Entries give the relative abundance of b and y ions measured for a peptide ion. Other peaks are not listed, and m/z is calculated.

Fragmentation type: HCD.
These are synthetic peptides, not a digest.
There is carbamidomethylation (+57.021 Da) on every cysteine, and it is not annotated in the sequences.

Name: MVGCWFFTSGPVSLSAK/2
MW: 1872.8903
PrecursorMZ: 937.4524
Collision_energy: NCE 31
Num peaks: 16
147.113 190 y1
231.116 260 b2
288.138 220 b3
305.182 270 y3
418.266 170 y4
448.168 160 b4
505.298 390 y5
701.419 370 y7
758.441 500 y8
793.887 130 y14^2+
845.473 539 y9
946.520 769 y10
1093.589 999 y11
1240.657 749 y12
1426.737 340 y13
1643.789 250 y15

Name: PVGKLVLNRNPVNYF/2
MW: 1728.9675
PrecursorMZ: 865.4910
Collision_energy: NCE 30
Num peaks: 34
166.086 50 y1
197.128 999 b2
254.150 220 b3
329.150 180 y2
382.245 519 b4
411.266 140 b8^2+
443.193 80 y3
489.316 10 b9^2+
495.329 470 b5
546.338 280 b10^2+
594.397 350 b6
594.864 210 b11^2+
639.314 250 y5
644.398 440 b12^2+
701.420 669 b13^2+
707.481 160 b7
738.920 50 y12^2+
753.357 40 y6
767.430 110 y13^2+
782.952 360 b14^2+
816.965 40 y14^2+
821.524 30 b8
909.458 100 y7
977.625 90 b9
1023.501 270 y8
1091.668 320 b10
1136.585 470 y9
1188.721 20 b11
1235.653 490 y10
1287.790 160 b12
1348.737 400 y11
1401.833 50 b13
1476.832 20 y12
1533.854 120 y13

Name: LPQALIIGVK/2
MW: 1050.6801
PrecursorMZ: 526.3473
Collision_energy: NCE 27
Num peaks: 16
147.113 20 y1
211.144 50 b2
303.203 30 y3
339.203 20 b3
410.240 30 b4
416.287 30 y4
421.279 30 y8^2+
469.805 999 y9^2+
523.324 20 b5
529.371 30 y5
636.408 20 b6
642.455 40 y6
713.492 110 y7
806.513 10 b8
841.551 150 y8
938.603 50 y9

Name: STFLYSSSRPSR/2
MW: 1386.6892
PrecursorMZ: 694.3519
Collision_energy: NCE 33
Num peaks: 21
175.119 945 y1
189.087 321 b2
336.155 999 b3
345.188 54 y6^2+
359.204 820 y3
388.704 107 y7^2+
449.239 428 b4
470.236 214 y8^2+
526.778 214 y9^2+
563.780 36 b10^2+
600.312 660 y10^2+
602.337 71 y5
612.303 89 b5
650.836 161 y11^2+
689.369 125 y6
776.401 482 y7
939.464 606 y8
1029.500 428 b9
1052.548 232 y9
1199.617 71 y10
1213.585 250 b11

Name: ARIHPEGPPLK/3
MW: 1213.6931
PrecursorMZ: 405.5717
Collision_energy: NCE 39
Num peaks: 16
147.113 410 y1
228.146 140 b2
239.648 40 b4^2+
260.197 130 y2
341.230 40 b3
352.696 140 b6^2+
357.250 40 y3
381.206 669 b7^2+
429.733 210 b8^2+
454.302 100 y4
478.288 999 b4
511.324 80 y5
640.366 70 y6
704.384 30 b6
737.419 40 y7
761.405 200 b7

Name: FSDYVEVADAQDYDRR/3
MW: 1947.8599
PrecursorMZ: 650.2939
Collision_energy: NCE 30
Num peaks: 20
166.114 40 y2^2+
175.119 60 y1
235.108 170 b2
305.159 10 y4^2+
331.220 180 y2
350.135 210 b3
462.220 310 y7^2+
513.198 30 b4
519.734 60 y8^2+
555.252 90 y9^2+
604.786 240 y10^2+
609.310 90 y4
612.266 40 b5
669.308 669 y11^2+
718.842 679 y12^2+
724.337 10 y5
800.374 539 y13^2+
857.887 999 y14^2+
901.403 699 y15^2+
923.433 50 y7

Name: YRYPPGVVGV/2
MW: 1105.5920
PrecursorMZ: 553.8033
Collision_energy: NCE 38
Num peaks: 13
118.086 280 y1
175.108 589 y2
274.176 90 y3
320.172 200 b2
367.685 40 b6^2+
417.219 100 b7^2+
483.235 190 b3
580.288 30 b4
624.372 20 y7
734.362 999 b6
833.430 939 b7
932.499 110 b8
989.520 90 b9

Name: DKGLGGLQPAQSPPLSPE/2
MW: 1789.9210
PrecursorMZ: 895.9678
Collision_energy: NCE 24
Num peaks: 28
244.129 20 b2
245.113 999 y2
332.145 350 y3
414.235 40 b4
471.256 10 b5
528.278 10 b6
542.282 50 y5
625.330 20 b13^2+
639.335 500 y6
641.362 100 b7
673.857 30 b14^2+
726.367 140 y7
730.399 90 b15^2+
769.420 480 b8
773.915 350 b16^2+
822.441 30 b17^2+
854.425 20 y8
866.473 10 b9
937.510 50 b10
1022.515 280 y10
1065.569 160 b11
1150.574 30 y11
1152.601 250 b12
1249.654 10 b13
1377.701 20 y14
1459.790 70 b15
1546.822 110 b16
1547.806 50 y16

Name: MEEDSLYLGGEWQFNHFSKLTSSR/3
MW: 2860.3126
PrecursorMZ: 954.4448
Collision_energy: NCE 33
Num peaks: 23
175.119 340 y1
261.090 999 b2
349.183 370 y3
390.133 270 b3
450.231 480 y4
505.160 170 b4
563.315 450 y5
662.344 100 y11^2+
691.410 240 y6
726.373 110 y12^2+
778.442 809 y7
819.413 340 y13^2+
883.934 160 y14^2+
912.445 210 y15^2+
925.510 749 y8
940.956 529 y16^2+
997.498 440 y17^2+
1062.569 609 y9
1079.029 410 y18^2+
1135.571 110 y19^2+
1176.612 569 y10
1323.680 450 y11
1451.739 190 y12

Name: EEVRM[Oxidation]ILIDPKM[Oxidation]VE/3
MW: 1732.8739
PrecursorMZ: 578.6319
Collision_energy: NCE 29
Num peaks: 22
148.060 160 y1
247.129 110 y2
259.092 50 b2
310.160 120 y5^2+
331.152 60 b5^2+
387.694 130 b6^2+
394.164 110 y3
424.215 40 y7^2+
537.299 40 y9^2+
558.292 50 b9^2+
619.312 999 y5
661.297 130 b5
734.339 200 y6
738.402 30 y12^2+
744.383 70 b12^2+
774.381 390 b6
793.918 40 b13^2+
847.423 220 y7
887.466 240 b7
960.507 70 y8
1000.550 50 b8
1115.577 110 b9

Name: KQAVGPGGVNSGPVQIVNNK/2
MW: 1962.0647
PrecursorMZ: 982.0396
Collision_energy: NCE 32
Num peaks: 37
147.113 122 y1
257.161 73 b2
261.156 390 y2
328.198 244 b3
375.199 999 y3
427.266 707 b4
474.267 828 y4
484.288 317 b5
587.351 366 y5
624.838 122 b14^2+
638.362 73 b7
688.868 292 b15^2+
695.383 122 b8
715.410 341 y6
740.399 146 y15^2+
745.410 195 b16^2+
768.910 317 y16^2+
794.452 268 b9
908.495 219 b10
908.987 122 b19^2+
911.531 244 y8
968.552 268 y9
995.527 122 b11
1052.548 317 b12
1055.584 268 y10
1169.627 414 y11
1248.670 341 b14
1268.696 73 y12
1325.717 97 y13
1376.728 268 b15
1382.739 146 y14
1479.791 560 y15
1489.812 341 b16
1536.813 926 y16
1588.881 317 b17
1635.881 219 y17
1706.918 195 y18

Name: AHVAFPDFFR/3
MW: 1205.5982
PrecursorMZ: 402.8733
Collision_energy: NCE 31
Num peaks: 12
175.119 370 y1
209.103 709 b2
235.132 20 y3^2+
308.172 849 b3
322.187 360 y2
341.171 190 y5^2+
379.209 859 b4
469.256 999 y3
526.277 470 b5
584.283 899 y4
681.336 310 y5
738.357 20 b7

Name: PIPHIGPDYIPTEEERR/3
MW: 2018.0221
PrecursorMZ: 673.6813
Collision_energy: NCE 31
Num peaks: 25
166.114 119 y2^2+
175.119 190 y1
211.144 143 b2
230.635 24 y3^2+
295.156 12 y4^2+
331.220 59 y2
445.256 48 b4
458.728 155 y7^2+
460.263 12 y3
515.270 12 y8^2+
558.340 36 b5
589.305 36 y4
596.801 238 y9^2+
615.361 12 b6
654.315 24 y10^2+
702.841 190 y11^2+
731.352 999 y12^2+
787.894 857 y13^2+
827.441 12 b8
856.424 155 y14^2+
904.950 405 y15^2+
916.448 107 y7
961.492 12 y16^2+
990.504 12 b9
1192.596 24 y9

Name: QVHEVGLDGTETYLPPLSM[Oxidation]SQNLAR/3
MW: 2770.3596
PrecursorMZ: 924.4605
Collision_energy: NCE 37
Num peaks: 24
175.119 341 y1
228.134 73 b2
246.156 97 y2
365.193 268 b3
473.283 49 y4
494.236 292 b4
518.757 73 b10^2+
566.793 317 y10^2+
593.304 268 b5
601.342 97 y5
615.319 999 y11^2+
650.326 171 b6
688.374 268 y6
763.410 292 b7
835.409 97 y7
878.437 219 b8
922.441 219 y8
935.458 146 b9
1035.525 97 y9
1036.506 122 b10
1132.578 195 y10
1229.631 926 y11
1266.596 49 b12
1429.659 49 b13